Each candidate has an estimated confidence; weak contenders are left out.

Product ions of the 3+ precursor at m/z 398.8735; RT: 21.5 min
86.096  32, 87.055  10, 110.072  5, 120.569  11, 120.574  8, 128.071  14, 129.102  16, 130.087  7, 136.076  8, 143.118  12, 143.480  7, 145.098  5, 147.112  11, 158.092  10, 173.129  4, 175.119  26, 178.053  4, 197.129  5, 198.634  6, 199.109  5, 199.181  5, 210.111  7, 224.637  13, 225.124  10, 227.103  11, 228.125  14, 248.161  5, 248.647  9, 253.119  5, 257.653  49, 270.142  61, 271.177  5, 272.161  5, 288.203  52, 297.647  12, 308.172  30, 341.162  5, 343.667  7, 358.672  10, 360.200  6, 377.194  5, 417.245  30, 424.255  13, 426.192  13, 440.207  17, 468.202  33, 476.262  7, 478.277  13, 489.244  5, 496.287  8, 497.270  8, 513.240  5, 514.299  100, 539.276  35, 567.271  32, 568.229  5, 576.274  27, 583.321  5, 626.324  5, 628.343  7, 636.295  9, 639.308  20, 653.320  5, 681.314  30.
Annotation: 86.096 [imm L/I], 87.055 [imm N], 110.072 [imm H], 143.118 [a(1)], 158.092 [y(1)-17], 175.119 [y(1)], 199.109 [PE-28 internal], 227.103 [PE internal], 248.647 [y(4)-18(2+)], 257.653 [y(4)(2+)], 271.177 [y(2)-17], 288.203 [y(2)], 308.172 [b(2)], 341.162 [b(5)(2+)], 417.245 [y(3)], 440.207 [a(3)], 468.202 [b(3)], 496.287 [y(4)-18], 497.270 [y(4)-17], 514.299 [y(4)], 539.276 [a(4)], 567.271 [b(4)], 628.343 [y(5)], 653.320 [a(5)], 681.314 [b(5)]
Interpretation: [+57.0215]-IHC[+57.0215]VNPEIR
How sure: tentative
Could also be: IH[+57.0215]C[+57.0215]VNPEIR (doubtful)

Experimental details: Species of origin: Caenorhabditis elegans. Recorded for this sample: treatment: BS3 cross-linking; dose: 0.5 mM BS3; extract: in-gel trypsin digest of cross-linked bands. The peptides come from proteins digested with trypsin. The instrument used was Orbitrap Ascend.